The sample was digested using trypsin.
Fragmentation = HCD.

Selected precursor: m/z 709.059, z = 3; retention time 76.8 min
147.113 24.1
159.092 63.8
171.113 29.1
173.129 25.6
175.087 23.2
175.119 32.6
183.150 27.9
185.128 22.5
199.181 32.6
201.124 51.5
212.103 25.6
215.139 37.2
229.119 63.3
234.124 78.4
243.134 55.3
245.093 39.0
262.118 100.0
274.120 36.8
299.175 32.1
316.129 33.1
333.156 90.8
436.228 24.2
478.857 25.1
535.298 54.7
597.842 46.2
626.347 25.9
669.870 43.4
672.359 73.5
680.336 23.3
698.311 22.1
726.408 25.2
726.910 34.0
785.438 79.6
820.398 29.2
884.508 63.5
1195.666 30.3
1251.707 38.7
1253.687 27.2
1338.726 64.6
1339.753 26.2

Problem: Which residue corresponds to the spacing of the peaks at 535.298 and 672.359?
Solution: They sit 137.061 apart, and that matches histidine (H) (residue mass 137.059).

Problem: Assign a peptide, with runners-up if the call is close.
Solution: NFAVELLSGPNVVLHVNFR (secure, 99%)

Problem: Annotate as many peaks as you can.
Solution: 171.113 internal-AV, 173.129 internal-LS-28, 175.119 y_1, 201.124 internal-LS, 212.103 internal-PN, 215.139 internal-EL-28, 229.119 internal-VE, 234.124 a_2, 243.134 internal-EL, 245.093 b_2-17, 262.118 b_2, 316.129 b_3-17, 333.156 b_3, 436.228 y_3, 535.298 y_4, 597.842 y_10^2+, 626.347 y_11^2+, 669.870 y_12^2+, 672.359 y_5, 726.408 y_13^2+, 726.910 y_13^2+ iso1, 785.438 y_6, 884.508 y_7, 1251.707 y_11, 1338.726 y_12

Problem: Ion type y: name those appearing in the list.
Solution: y1, y3, y4, y5, y6, y7, y10, y11, y12 and y13.

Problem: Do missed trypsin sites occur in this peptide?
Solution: No, none.